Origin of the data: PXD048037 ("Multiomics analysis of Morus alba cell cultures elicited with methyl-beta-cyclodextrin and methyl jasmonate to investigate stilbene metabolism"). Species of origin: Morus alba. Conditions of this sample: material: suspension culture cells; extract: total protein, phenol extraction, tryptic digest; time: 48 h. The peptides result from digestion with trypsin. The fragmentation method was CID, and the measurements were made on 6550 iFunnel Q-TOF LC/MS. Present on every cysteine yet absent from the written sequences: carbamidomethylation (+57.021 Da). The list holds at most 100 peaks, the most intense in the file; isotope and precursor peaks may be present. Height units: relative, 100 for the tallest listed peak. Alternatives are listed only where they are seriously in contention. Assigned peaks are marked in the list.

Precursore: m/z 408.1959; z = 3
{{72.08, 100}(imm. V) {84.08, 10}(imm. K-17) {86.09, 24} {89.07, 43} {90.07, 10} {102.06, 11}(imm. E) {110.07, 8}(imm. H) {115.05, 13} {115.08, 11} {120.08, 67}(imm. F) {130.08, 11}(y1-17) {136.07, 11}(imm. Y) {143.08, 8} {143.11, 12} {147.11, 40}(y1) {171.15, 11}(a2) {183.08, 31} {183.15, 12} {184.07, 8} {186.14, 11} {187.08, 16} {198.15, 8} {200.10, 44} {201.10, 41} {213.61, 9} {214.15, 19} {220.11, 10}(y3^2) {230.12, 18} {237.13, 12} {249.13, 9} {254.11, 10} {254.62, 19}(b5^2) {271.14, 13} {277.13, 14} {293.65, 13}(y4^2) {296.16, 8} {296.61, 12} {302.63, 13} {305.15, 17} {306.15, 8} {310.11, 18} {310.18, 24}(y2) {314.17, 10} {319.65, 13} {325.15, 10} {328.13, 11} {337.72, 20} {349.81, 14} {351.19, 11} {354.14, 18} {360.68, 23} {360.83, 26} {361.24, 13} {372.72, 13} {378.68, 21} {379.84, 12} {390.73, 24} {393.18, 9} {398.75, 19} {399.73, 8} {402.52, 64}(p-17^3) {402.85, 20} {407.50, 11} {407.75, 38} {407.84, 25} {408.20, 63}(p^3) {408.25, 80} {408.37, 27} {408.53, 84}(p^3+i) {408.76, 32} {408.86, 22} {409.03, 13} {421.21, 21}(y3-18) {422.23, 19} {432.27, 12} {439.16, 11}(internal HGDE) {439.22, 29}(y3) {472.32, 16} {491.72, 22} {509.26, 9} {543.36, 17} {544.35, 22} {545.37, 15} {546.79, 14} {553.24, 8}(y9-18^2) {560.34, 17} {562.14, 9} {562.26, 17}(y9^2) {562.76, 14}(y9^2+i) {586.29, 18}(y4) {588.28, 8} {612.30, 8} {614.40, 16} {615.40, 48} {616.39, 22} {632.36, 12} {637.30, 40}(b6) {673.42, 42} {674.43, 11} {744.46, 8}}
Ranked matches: {"VVHGDEFEYK": "98%"}
Molecular formula: C56H79N13O18 | Theoretical neutral mass: 1221.5666 Da | Intensity explained: 34% | Backbone bonds with an ion: 6 of 9 | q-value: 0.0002 | Source protein: phosphoglucomutase (alpha-D-glucose-1,6-bisphosphate-dependent) (L484_011993, W9RGV2) | Protein positions: 488-497 | Precursor neutral mass: 1221.566 Da | Residues whose order the peaks leave open: V2-D5